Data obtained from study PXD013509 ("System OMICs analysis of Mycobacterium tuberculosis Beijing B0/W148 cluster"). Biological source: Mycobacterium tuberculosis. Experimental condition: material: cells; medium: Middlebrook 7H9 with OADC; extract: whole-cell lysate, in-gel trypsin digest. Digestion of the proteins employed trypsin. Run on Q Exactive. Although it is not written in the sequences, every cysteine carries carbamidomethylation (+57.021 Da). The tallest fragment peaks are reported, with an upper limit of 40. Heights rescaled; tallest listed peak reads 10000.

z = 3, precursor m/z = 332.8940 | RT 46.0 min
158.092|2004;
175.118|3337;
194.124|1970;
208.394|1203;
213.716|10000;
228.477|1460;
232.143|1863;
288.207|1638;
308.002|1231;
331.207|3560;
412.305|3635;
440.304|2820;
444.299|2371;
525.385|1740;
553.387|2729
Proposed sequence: RGLLLLVGR
Reliability: confident
Modifications: none
Formula: C45H85N15O10
Calculated mass: 995.6604 Da
Mass error: -0.2 ppm
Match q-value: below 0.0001
Protein's organism: Mycobacterium tuberculosis
What each peak is: a4 412.31 | y3 331.21 | y1 175.12 | b4 440.30 | b5 553.39 | y4 444.30 | y1-NH3 158.09 | y2 232.14